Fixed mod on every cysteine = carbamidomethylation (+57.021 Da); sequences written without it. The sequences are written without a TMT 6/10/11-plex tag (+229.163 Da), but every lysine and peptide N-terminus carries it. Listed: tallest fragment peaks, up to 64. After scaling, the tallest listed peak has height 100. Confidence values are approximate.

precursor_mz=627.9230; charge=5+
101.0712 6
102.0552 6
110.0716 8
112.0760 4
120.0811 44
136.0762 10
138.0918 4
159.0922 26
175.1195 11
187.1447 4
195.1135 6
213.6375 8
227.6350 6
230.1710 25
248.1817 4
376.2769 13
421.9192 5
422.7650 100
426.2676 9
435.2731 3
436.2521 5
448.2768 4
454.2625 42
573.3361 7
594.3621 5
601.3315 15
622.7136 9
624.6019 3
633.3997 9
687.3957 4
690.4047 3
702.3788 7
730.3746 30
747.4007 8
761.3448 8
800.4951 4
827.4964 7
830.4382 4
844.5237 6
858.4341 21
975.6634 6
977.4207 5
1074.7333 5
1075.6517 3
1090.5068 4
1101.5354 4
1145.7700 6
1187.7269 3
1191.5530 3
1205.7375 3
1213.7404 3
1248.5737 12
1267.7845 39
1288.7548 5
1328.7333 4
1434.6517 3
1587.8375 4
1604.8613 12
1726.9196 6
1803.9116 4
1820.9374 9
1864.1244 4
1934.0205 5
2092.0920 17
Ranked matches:
- SHFEQWGTLTDCVVMRDPNTKR [near certain]
Precursor error: -0.3 ppm; Matched intensity: 66%; Bond coverage: 11 of 21; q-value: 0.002; Measured neutral mass: 3134.579 Da
Peak assignments:
y1+ 175.1195
y5+ 844.5237
y5++ 422.7650
y11+ 1604.8613
y13+ 1820.9374
y14+ 1934.0205
y16+ 2092.0920
b2+ 454.2625
b2++ 227.6350
b3+ 601.3315
b4+ 730.3746
b5+ 858.4341
b7+ 1101.5354
y5-NH3+ 827.4964
y9-NH3+ 1328.7333
y11-NH3+ 1587.8375
y13-NH3+ 1803.9116
b2-H2O+ 436.2521
a2+ 426.2676
a3+ 573.3361
a4+ 702.3788
a5+ 830.4382
imm Q 101.0712
imm E 102.0552
imm H 110.0716
imm F 120.0811
imm W 159.0922
cleaved tag 230.1710

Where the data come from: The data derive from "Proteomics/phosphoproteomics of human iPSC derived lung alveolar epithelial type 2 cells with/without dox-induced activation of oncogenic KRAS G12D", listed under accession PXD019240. The sample is from Homo sapiens. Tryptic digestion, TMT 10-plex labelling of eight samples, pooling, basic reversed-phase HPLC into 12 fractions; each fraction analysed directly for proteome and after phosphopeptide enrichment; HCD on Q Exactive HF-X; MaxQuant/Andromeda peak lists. The sample: strain: iPSC line with NKX2-1 GFP and SFTPC tdTomato reporters; material: iPSC-derived alveolar epithelial type 2 cells; genotype: doxycycline-inducible KRAS G12D in AAVS1; extract: whole proteome; tmt mix: doxycycline vs vehicle. Digestion of the proteins employed trypsin. The experiment used Q Exactive HF-X as its mass spectrometer. The software merged each recognised isotope cluster into one peak at charge 1.